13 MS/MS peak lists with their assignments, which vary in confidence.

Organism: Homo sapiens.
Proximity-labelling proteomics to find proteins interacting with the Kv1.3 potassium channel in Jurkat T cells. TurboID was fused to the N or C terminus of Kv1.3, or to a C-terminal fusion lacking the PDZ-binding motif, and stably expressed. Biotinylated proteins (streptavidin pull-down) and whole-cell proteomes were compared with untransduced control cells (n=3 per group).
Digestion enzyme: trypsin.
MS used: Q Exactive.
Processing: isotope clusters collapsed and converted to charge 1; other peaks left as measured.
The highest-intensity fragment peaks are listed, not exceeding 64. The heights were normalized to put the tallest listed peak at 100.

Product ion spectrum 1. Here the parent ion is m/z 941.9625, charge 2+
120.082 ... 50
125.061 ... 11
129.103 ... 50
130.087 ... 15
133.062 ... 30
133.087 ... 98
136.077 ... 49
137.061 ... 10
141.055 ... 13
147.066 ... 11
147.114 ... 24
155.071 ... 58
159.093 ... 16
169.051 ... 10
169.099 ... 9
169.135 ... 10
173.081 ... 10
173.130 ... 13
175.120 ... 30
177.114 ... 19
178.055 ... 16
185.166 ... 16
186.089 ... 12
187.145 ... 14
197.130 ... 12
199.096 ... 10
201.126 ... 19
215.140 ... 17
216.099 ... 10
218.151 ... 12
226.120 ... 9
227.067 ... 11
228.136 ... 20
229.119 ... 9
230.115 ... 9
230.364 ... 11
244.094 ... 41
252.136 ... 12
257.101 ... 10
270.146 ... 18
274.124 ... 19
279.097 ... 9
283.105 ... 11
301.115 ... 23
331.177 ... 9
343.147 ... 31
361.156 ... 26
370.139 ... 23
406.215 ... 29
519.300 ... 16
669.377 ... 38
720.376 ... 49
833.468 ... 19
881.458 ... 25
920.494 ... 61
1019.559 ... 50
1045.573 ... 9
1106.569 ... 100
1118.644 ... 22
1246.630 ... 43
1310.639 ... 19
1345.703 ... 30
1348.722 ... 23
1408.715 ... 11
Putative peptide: DQGSFTEVVSISNLGMAK
Confidence: secure, 99%
Modified residues: none | Explained intensity: 35% | Cleavages seen: 11 of 17 | Source protein: Cation-independent mannose-6-phosphate receptor (IGF2R, P11717) | Organism: Homo sapiens | Observed mass: 1881.910 Da
Identified fragments: y(9) 920.494; y(1)-H2O 129.103; y(10) 1019.559; imm F 120.082; y(7) 720.376; b(2) 244.094; y(4) 406.215; y(1) 147.114; y(13) 1348.722; b(4)-H2O 370.139; b(3) 301.115; y(2)-NH3 201.126; y(8) 833.468; y(5) 519.300; y(1)-NH3 130.087; y(2) 218.151; b(2)-NH3 227.067; b(3)-H2O 283.105; a(2) 216.099

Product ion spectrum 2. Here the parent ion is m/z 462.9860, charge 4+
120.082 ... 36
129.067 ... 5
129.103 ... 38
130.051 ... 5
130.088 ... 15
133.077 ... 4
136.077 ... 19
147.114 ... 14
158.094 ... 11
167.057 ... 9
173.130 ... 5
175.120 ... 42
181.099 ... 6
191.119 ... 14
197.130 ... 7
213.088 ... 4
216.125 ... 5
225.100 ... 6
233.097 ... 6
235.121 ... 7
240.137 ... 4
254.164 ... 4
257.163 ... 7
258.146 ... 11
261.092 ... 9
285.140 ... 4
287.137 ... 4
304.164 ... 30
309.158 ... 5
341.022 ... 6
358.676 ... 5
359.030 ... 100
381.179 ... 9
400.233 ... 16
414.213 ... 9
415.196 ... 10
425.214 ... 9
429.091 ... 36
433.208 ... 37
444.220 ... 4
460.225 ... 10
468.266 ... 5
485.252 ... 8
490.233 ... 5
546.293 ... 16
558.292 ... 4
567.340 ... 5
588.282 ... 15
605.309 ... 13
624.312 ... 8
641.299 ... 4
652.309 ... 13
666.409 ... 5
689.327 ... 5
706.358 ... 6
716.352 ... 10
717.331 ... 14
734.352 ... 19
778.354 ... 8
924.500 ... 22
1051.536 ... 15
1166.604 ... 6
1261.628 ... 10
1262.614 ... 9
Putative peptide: LSISNSNNFEVGPPAFR
Confidence: uncertain, 50%
Observed mass: 1847.915 Da
Identified fragments: y(1) 175.120; imm F 120.082; y(1)-NH3 158.094; b(7) 716.352; b(12) 1262.614; y(11)(2+) 624.312; a(2) 173.130; y(10)-H2O(2+) 558.292

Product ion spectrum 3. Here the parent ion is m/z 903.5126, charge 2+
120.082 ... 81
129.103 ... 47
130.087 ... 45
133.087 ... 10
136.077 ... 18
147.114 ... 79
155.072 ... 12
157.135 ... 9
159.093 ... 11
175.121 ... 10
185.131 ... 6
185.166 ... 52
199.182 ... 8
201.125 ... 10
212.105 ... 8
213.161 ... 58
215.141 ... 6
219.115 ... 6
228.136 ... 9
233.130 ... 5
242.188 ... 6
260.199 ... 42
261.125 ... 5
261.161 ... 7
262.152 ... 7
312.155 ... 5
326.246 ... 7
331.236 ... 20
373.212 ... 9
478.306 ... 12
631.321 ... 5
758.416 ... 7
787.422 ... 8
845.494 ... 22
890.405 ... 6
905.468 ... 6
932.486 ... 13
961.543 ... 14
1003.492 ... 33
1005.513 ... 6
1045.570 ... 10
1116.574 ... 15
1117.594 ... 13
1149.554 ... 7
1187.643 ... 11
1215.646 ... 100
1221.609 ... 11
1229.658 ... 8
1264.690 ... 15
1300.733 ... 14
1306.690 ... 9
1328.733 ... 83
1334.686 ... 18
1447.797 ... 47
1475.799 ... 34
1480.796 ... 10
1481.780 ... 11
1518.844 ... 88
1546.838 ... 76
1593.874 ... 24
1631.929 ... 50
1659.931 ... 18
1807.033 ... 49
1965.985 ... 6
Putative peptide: VLLSEFRPSGELFAIK
Confidence: secure, 99%
Modified residues: none | Explained intensity: 74% | Cleavages seen: 8 of 15 | Source protein: Serine/threonine-protein kinase N1 (PKN1, Q16512) | Organism: Homo sapiens | Observed mass: 1805.011 Da
Identified fragments: b(11) 1215.646; a(14) 1518.844; b(12) 1328.733; imm F 120.082; y(1) 147.114; b(14) 1546.838; b(2) 213.161; a(2) 185.166; a(15) 1631.929; a(13) 1447.797; y(1)-H2O 129.103; y(1)-NH3 130.087; y(2) 260.199; b(13) 1475.799; y(14) 1593.874; b(7) 845.494; y(3) 331.236; b(15) 1659.931; a(12) 1300.733; y(9) 961.543; y(4) 478.306; a(11) 1187.643; y(13) 1480.796; internal-LS 201.125; internal-AI-CO 157.135; internal-LF 261.161; b(3) 326.246; internal-AI 185.131; internal-FA 219.115; y(2)-H2O 242.188

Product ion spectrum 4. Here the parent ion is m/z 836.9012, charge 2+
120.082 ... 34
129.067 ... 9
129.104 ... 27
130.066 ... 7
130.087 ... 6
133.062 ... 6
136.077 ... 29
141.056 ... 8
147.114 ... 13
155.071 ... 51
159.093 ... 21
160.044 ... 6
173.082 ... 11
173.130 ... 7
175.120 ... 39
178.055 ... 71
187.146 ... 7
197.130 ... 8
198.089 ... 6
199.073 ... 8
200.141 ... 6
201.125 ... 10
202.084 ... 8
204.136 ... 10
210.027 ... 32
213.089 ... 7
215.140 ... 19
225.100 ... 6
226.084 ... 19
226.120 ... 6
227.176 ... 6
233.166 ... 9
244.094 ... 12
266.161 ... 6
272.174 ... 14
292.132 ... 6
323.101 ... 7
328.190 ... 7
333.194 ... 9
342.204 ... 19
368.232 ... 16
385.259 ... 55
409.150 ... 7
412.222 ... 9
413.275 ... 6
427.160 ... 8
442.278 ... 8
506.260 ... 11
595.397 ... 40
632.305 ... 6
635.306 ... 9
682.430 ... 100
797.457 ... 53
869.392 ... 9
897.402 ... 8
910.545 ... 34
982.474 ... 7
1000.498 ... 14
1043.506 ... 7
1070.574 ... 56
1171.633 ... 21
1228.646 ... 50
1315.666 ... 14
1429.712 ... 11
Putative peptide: ENNSGTC(+57.02)LDSPLPLR
Confidence: secure, 99%
Modified residues: carbamidomethylation on C7 | Explained intensity: 47% | Cleavages seen: 11 of 14 | Source protein: Flap endonuclease GEN homolog 1 (GEN1, Q17RS7) | Organism: Homo sapiens | Observed mass: 1671.788 Da
Identified fragments: y(6) 682.430; y(9) 1070.574; y(3) 385.259; y(7) 797.457; y(11) 1228.646; y(5) 595.397; y(1) 175.120; y(8) 910.545; y(10) 1171.633; b(2)-H2O 226.084; y(3)-NH3 368.232; y(12) 1315.666; b(2) 244.094; y(13) 1429.712; b(4)-H2O 427.160; internal-NS 202.084

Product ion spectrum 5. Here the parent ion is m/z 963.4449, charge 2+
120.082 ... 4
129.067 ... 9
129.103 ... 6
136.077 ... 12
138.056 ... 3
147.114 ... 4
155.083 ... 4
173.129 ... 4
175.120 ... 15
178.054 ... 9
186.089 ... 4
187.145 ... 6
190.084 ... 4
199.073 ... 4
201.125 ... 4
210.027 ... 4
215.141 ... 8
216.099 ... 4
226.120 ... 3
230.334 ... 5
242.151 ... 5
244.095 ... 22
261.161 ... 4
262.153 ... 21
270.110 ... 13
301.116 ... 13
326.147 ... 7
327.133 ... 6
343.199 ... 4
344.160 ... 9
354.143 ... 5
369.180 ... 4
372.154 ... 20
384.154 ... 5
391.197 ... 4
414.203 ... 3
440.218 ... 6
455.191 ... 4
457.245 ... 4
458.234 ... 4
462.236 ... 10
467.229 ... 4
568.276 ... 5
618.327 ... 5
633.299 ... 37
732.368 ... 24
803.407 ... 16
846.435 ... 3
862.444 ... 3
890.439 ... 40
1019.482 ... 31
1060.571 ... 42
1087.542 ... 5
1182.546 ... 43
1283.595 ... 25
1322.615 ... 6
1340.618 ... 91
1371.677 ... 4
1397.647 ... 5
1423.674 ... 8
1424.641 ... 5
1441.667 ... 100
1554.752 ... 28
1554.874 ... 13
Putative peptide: TSHC(+57.02)YRITYRHM(+15.99)ER
Confidence: probable, 90%
Modified residues: carbamidomethylation on C4 and oxidation on M12 | Explained intensity: 14% | Cleavages seen: 4 of 13 | Source protein: Phenylalanine--tRNA ligase, mitochondrial (FARS2, O95363) | Organism: Homo sapiens | Observed mass: 1924.875 Da
Identified fragments: b(9) 1182.546; b(8) 1019.482; y(1) 175.120; imm Y 136.077; y(10)-NH3 1423.674; b(3) 326.147

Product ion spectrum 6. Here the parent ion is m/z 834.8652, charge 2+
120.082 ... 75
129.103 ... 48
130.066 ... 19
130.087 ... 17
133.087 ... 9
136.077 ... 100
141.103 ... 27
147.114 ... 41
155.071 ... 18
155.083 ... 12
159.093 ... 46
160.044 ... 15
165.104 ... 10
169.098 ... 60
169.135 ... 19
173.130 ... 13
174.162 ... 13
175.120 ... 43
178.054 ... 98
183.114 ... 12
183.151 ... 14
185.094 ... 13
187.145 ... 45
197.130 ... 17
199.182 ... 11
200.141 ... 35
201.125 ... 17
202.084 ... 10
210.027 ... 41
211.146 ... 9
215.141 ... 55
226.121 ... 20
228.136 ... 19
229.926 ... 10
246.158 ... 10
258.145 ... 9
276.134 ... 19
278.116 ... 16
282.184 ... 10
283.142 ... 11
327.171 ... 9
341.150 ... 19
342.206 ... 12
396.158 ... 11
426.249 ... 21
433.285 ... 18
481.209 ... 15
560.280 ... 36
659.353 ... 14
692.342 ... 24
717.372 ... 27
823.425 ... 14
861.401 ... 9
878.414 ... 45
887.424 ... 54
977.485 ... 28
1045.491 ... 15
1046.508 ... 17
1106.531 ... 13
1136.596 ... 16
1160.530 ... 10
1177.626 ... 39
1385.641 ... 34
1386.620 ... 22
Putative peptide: SSDSWEVWGSASTNR
Confidence: probable, 90%
Modified residues: none | Explained intensity: 13% | Cleavages seen: 5 of 14 | Source protein: ADP-ribosylation factor GTPase-activating protein 1 (ARFGAP1, Q8N6T3) | Organism: Homo sapiens | Observed mass: 1667.716 Da
Identified fragments: imm W 159.093; y(8) 878.414; y(1) 175.120; y(9) 977.485; y(7) 692.342; y(10) 1106.531; y(8)-NH3 861.401

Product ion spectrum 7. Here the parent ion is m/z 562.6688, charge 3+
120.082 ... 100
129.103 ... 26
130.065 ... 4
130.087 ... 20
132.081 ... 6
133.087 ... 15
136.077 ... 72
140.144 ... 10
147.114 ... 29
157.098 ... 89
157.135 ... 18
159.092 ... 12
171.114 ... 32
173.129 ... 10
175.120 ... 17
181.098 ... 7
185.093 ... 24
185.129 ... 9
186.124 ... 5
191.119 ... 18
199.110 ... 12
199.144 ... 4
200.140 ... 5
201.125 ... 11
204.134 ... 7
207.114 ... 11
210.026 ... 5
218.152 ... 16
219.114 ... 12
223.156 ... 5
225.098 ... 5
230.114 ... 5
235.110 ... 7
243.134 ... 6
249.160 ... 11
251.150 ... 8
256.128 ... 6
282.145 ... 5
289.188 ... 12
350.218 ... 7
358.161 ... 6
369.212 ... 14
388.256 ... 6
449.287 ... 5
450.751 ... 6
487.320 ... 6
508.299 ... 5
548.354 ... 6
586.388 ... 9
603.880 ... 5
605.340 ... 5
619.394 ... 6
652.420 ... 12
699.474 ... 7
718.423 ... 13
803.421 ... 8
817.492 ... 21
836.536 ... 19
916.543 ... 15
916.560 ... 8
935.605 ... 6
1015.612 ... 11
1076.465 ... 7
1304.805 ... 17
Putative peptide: SPPTPTGLVHLVVVAAK
Confidence: secure, 99%
Modified residues: none | Explained intensity: 38% | Cleavages seen: 13 of 16 | Source protein: Uncharacterized protein KIAA2013 (KIAA2013, Q8IYS2) | Organism: Homo sapiens | Observed mass: 1684.985 Da
Identified fragments: a(2) 157.098; y(1) 147.114; y(1)-H2O 129.103; b(2) 185.093; y(1)-NH3 130.087; y(8) 836.536; y(2) 218.152; internal-PTGL 369.212; y(13)(2+) 652.420; y(3) 289.188; y(2)-NH3 201.125; y(6) 586.388; internal-LVH 350.218; y(7) 699.474; y(4) 388.256; internal-PTG 256.128; y(9) 935.605; y(5) 487.320; internal-PTGLVH 605.340; b(3) 282.145; y(12)(2+) 603.880; y(2)-H2O 200.140; internal-VHLV 449.287

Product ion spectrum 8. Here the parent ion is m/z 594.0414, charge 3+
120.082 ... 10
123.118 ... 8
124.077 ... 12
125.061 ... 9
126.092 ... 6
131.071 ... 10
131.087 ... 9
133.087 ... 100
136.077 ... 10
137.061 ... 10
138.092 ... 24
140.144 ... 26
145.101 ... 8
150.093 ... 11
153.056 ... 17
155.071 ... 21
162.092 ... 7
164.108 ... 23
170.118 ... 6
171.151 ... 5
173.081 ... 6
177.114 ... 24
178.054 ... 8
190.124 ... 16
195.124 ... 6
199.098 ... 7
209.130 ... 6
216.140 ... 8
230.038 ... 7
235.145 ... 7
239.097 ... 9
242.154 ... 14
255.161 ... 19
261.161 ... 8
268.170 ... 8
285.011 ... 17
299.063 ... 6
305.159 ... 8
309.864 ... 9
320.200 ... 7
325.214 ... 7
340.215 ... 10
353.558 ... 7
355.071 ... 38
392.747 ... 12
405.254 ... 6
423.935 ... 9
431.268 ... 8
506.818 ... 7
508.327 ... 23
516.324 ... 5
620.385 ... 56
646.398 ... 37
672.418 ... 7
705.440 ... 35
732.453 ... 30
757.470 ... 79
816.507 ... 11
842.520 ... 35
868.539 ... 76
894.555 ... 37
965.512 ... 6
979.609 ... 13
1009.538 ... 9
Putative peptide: VQGALVRRVFLLGVPR
Confidence: uncertain, 60%
Observed mass: 1779.102 Da
Identified fragments: b(11)(2+) 620.385; b(13)(2+) 705.440; b(9) 979.609; y(7)-NH3(2+) 392.747; imm F 120.082

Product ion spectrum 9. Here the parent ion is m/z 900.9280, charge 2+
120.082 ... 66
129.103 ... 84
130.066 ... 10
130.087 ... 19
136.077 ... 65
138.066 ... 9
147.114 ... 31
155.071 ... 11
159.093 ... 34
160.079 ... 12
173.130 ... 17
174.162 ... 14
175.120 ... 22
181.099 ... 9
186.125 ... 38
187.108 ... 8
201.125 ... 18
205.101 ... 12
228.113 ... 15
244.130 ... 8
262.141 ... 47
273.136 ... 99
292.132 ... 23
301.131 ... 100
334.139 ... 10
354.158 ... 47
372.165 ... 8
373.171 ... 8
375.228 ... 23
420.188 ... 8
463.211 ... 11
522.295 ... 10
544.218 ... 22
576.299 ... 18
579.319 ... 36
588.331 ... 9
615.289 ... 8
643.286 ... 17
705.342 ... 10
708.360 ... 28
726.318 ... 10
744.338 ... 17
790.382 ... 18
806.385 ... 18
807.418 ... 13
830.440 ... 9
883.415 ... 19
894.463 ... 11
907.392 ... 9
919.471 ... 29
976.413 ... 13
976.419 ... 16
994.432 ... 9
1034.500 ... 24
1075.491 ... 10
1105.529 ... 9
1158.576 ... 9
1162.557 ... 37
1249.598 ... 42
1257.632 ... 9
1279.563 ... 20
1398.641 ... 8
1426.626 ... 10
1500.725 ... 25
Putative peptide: HYAGDVTYSVEGFIDK
Confidence: secure, 99%
Modified residues: none | Explained intensity: 67% | Cleavages seen: 13 of 15 | Source protein: Unconventional myosin-Ig (MYO1G, B0I1T2) | Organism: Homo sapiens | Observed mass: 1799.841 Da
Identified fragments: b(2) 301.131; a(2) 273.136; y(1)-H2O 129.103; imm F 120.082; imm Y 136.077; b(3)-H2O 354.158; y(2) 262.141; y(5) 579.319; y(1) 147.114; y(6) 708.360; y(14) 1500.725; internal-YAG 292.132; y(3) 375.228; b(5) 544.218; b(12) 1279.563; y(1)-NH3 130.087; internal-VT 201.125; b(6) 643.286; b(7) 744.338; internal-VT-CO 173.130; b(9)-H2O 976.413; y(8) 894.463; b(7)-H2O 726.318; b(10)-H2O 1075.491; y(4) 522.295; b(13) 1426.626; internal-EGF 334.139; y(10) 1158.576; y(11) 1257.632; b(9) 994.432; b(8) 907.392; a(13) 1398.641; a(6) 615.289; internal-SV 187.108; internal-GDVT 373.171; b(3) 372.165; y(2)-H2O 244.130

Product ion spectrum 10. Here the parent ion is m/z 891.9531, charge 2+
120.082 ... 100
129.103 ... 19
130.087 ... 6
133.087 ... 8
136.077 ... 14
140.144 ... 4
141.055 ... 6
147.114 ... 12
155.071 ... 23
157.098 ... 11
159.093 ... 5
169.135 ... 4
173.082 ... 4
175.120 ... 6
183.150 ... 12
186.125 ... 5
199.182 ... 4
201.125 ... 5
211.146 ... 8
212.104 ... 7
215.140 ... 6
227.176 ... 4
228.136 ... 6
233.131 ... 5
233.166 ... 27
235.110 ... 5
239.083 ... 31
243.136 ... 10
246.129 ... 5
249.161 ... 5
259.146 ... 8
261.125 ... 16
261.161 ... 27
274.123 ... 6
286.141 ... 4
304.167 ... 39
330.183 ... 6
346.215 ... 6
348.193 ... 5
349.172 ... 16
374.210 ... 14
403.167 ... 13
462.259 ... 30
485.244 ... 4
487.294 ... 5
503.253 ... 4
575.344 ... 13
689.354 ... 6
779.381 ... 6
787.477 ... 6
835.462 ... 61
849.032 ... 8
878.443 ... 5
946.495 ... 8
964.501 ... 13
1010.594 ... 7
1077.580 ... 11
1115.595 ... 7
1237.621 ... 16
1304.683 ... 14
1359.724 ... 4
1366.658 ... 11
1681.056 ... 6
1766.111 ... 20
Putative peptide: GVFLEC(+57.02)LEPYILSDK
Confidence: secure, 99%
Modified residues: carbamidomethylation on C6 | Explained intensity: 68% | Cleavages seen: 11 of 14 | Source protein: Vacuolar protein sorting-associated protein 8 homolog (VPS8, Q8N3P4) | Organism: Homo sapiens | Observed mass: 1781.892 Da
Identified fragments: imm F 120.082; y(7) 835.462; b(3) 304.167; y(4) 462.259; internal-FL-CO 233.166; internal-FL 261.161; a(2) 129.103; y(10) 1237.621; internal-PY 261.125; y(3) 349.172; internal-PYI 374.210; imm Y 136.077; y(8) 964.501; y(5) 575.344; internal-LEC(+57.02) 403.167; y(1) 147.114; y(11) 1366.658; y(9) 1077.580; b(2) 157.098; internal-LE 243.136; y(8)-H2O 946.495; y(1)-NH3 130.087; internal-LE-CO 215.140; internal-PYILSD 689.354; internal-C(+57.02)L 274.123; internal-PYIL 487.294; internal-PY-CO 233.131; internal-LS 201.125; internal-C(+57.02)L-CO 246.129; internal-IL 227.176; internal-LEPY 503.253; internal-IL-CO 199.182

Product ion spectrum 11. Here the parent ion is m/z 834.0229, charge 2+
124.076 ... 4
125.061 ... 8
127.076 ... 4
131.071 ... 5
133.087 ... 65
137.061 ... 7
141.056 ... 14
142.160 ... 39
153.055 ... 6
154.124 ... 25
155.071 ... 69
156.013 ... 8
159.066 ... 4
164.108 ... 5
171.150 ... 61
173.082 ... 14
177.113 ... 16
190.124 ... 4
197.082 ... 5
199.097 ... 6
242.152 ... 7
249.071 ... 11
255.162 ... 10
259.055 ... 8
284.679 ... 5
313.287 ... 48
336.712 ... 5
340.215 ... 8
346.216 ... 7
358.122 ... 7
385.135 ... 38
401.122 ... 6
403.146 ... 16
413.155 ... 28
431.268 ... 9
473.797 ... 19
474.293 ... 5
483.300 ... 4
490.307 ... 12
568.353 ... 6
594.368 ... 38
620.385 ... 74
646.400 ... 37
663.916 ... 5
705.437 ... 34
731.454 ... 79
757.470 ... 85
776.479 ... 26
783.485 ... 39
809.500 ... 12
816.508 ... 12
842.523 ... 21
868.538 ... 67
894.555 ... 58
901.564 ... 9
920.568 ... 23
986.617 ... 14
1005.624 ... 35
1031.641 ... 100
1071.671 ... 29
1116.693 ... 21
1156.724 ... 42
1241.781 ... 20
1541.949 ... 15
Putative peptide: VKLVFDKVGLPARPK
Confidence: uncertain, 60%
Observed mass: 1666.031 Da
Identified fragments: b(9) 986.617; y(5) 568.353

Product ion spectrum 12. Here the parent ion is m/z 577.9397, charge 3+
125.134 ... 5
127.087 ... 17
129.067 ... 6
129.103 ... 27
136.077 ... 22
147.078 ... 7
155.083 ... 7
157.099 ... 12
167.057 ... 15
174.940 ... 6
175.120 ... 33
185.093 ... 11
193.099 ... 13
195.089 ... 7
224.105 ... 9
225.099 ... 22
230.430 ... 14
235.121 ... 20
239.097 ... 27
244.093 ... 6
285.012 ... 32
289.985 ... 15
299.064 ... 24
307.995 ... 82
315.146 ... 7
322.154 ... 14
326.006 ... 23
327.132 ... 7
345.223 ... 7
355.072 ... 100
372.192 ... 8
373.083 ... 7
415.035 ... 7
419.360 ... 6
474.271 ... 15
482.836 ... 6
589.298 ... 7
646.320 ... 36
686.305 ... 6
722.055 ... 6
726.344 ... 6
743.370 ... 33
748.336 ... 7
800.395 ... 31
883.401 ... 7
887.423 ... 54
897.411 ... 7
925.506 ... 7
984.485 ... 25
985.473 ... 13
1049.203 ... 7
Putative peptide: HPSHSTTPSGPGDEVAR
Confidence: secure, 99%
Modified residues: none | Explained intensity: 35% | Cleavages seen: 11 of 16 | Source protein: Arfaptin-2 (ARFIP2, P53365) | Organism: Homo sapiens | Observed mass: 1730.797 Da
Identified fragments: y(9) 887.423; y(6) 646.320; y(7) 743.370; y(1) 175.120; y(8) 800.395; y(10) 984.485; b(2) 235.121; y(4) 474.271; b(3) 322.154; y(7)(2+) 372.192; y(5) 589.298; b(6)-H2O(2+) 315.146; y(3) 345.223; b(7) 748.336; internal-GPGD 327.132; y(7)-NH3 726.344

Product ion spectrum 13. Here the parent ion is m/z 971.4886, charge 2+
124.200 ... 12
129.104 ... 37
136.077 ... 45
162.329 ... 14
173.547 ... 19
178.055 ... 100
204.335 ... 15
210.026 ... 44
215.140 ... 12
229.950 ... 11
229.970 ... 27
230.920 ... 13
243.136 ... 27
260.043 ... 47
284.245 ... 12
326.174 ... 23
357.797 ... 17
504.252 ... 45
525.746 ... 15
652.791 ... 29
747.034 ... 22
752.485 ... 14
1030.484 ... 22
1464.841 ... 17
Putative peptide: KADKESRPENEEERPK
Confidence: uncertain, 60%
Observed mass: 1940.963 Da
Identified fragments: y(1)-H2O 129.104; y(8) 1030.484